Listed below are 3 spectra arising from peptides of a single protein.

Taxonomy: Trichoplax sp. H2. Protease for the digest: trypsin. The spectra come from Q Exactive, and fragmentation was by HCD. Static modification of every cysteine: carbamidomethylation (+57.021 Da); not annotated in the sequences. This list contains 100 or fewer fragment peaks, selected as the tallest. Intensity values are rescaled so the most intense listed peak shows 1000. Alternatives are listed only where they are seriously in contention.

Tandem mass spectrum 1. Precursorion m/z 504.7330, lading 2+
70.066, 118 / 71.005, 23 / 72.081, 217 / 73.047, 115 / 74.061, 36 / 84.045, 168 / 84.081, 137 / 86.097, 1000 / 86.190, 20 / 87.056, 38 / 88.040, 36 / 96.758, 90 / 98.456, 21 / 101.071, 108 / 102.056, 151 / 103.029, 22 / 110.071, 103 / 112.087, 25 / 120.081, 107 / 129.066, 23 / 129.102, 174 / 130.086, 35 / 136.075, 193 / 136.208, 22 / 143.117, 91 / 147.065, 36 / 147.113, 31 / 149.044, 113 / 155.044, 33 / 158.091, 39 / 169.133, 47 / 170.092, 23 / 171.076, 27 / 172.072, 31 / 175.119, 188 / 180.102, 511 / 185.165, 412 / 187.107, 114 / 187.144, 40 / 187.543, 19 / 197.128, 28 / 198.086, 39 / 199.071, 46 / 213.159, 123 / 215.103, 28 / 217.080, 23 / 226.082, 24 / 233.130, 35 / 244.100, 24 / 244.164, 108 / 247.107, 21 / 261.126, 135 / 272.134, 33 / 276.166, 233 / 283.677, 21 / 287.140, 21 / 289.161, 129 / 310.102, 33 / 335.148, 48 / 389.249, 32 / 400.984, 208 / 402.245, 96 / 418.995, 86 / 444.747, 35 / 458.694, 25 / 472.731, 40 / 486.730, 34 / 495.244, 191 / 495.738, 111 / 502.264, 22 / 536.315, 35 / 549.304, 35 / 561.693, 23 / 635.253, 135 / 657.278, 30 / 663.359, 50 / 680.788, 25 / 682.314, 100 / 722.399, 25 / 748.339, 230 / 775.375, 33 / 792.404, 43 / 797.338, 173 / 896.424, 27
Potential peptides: {"LM(ox)LGNECR": 0.95}
Explained peaks: immonium E-18 at 84.045 | immonium L/I at 86.097 | immonium N at 87.056 | immonium E at 102.056 | immonium R-17 at 112.087 | y1-17 at 158.091 | y1 at 175.119 | b2-64 at 197.128 | a2 at 233.130 | b2 at 261.126 | y2 at 335.148 | precursor-64(2+) at 472.731 | y5 at 635.253 | y6 at 748.339

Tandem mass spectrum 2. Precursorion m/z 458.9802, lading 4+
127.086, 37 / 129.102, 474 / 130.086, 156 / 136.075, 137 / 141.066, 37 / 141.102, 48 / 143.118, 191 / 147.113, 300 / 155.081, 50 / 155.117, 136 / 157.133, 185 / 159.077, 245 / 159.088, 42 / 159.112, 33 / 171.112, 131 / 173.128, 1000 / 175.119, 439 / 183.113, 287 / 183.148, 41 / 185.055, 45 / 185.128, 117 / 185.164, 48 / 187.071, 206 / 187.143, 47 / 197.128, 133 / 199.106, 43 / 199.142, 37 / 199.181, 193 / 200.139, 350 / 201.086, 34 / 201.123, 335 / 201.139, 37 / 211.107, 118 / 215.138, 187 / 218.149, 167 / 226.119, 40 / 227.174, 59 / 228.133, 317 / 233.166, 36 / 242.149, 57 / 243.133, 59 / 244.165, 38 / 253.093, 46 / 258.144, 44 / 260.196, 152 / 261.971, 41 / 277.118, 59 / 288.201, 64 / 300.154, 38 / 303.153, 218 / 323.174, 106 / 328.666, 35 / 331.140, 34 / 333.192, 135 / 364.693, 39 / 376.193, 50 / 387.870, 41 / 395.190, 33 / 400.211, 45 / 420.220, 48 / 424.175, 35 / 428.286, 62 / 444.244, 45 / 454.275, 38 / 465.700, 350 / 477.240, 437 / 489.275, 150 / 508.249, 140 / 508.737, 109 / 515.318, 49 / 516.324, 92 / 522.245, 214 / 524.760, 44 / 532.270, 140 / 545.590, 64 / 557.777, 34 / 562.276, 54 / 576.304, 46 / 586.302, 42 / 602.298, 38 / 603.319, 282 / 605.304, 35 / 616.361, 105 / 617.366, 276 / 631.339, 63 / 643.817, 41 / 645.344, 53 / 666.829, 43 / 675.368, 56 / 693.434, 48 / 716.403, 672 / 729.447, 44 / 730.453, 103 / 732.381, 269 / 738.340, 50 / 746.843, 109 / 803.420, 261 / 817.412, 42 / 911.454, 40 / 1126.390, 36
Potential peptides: {"INICGLNHDNIDHVAK": 0.99}
Explained peaks: y1-18 at 129.102 | y1-17 at 130.086 | y1 at 147.113 | y3(2+) at 159.112 | a2 at 200.139 | y2-17 at 201.123 | b2-17 at 211.107 | y2 at 218.149 | b2 at 228.133 | y4 at 454.275 | y9(2+) at 524.760 | y12(2+) at 666.829 | y13-17(2+) at 738.340 | y13(2+) at 746.843 | y8 at 911.454

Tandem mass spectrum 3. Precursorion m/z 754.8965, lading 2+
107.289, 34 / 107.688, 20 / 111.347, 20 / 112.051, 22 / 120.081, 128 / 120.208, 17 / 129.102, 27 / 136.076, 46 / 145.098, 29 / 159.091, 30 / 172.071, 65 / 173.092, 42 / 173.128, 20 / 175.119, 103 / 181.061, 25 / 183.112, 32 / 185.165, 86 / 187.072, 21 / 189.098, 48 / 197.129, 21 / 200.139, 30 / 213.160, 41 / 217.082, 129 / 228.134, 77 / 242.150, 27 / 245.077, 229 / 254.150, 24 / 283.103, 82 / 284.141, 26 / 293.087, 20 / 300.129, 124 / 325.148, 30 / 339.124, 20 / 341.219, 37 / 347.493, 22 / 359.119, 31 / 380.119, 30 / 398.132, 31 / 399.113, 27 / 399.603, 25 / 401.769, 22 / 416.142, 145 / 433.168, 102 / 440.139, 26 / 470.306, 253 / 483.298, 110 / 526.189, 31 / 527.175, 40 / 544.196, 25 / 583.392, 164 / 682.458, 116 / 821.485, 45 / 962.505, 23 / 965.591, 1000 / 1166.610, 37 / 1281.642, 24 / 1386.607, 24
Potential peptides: {"DENGQPWVLPVVR": 0.99}
Explained peaks: immonium W at 159.091 | internal-NG at 172.071 | y1 at 175.119 | internal-VL-28 at 185.165 | internal-PV at 197.129 | internal-VL at 213.160 | a2 at 217.082 | b2 at 245.077 | internal-PW at 284.141 | internal-NGQ at 300.129 | b3 at 359.119 | b4-18 at 398.132 | b4-17 at 399.113 | b4 at 416.142 | y4 at 470.306 | y8(2+) at 483.298 | b5-18 at 526.189 | b5-17 at 527.175 | b5 at 544.196 | y5 at 583.392 | y6 at 682.458 | y8 at 965.591

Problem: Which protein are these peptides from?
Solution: Aspartate aminotransferase (TRIADDRAFT_51058, B3SB31, Trichoplax adhaerens).

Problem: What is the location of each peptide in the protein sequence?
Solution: DENGQPWVLPVVR (41-53), LMLGNECR (85-92), INICGLNHDNIDHVAK (383-398).

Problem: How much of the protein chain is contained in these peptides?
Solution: The peptides cover 37 of the 409 residues, i.e. 9%.